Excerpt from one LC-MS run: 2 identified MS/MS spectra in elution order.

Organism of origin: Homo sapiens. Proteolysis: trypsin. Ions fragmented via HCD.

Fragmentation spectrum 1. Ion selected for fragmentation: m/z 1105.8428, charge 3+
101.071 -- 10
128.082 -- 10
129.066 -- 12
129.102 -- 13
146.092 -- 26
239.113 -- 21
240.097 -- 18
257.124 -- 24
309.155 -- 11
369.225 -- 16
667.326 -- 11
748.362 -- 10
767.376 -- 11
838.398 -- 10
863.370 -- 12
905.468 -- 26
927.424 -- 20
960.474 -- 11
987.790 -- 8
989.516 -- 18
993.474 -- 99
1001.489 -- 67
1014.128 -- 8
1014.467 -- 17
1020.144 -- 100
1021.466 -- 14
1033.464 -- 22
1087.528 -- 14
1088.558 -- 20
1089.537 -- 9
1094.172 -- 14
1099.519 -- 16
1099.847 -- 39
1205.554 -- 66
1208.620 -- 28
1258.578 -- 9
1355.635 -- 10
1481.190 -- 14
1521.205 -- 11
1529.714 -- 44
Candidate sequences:
* QQPPNSFSQQHSETQGAEKPDPESSHSPPR via the M+1 peak, 0.90
Modifications: none; Formula: C138H208N44O52; Bond coverage: 9 of 29; Species: Homo sapiens
Fragment assignments: 369.225 -> y3 | 767.376 -> y7 | 993.474 -> y9 | 1205.554 -> y11 | 667.326 -> y12^2 | 1258.578 -> y23^2 | 1481.190 -> y27^2 | 987.790 -> y27^3 | 1529.714 -> y28^2 | 257.124 -> b2 | 1014.467 -> b9 | 1521.205 -> y28-NH3^2 | 239.113 -> b2-H2O | 240.097 -> b2-NH3 | 101.071 -> a1 | 1099.519 -> prec-H2O^3 | 1099.847 -> prec-NH3^3 | 129.066 -> internal GA | 309.155 -> internal PPN

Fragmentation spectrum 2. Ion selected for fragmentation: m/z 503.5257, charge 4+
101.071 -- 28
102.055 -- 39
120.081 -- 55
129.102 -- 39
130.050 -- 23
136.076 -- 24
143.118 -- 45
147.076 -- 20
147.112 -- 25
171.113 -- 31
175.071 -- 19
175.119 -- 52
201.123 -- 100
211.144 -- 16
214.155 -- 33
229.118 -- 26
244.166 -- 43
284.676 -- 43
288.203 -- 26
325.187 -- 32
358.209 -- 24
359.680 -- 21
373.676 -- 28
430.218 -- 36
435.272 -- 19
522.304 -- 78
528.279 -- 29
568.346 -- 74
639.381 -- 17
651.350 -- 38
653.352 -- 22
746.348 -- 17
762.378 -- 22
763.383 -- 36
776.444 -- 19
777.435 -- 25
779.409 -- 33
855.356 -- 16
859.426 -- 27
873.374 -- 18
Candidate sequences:
* [Carbamyl]-VAPEEHPILLTEAPLNPK, 0.90
Modifications: carbamylation on the N-terminus; Formula: C91H147N23O28; Bond coverage: 5 of 17
Fragment assignments: 147.112 -> y1 | 244.166 -> y2 | 358.209 -> y3 | 568.346 -> y5 | 284.676 -> y5^2 | 639.381 -> y6 | 129.102 -> y1-H2O | 777.435 -> y14-H2O^2 | 102.055 -> imm(E)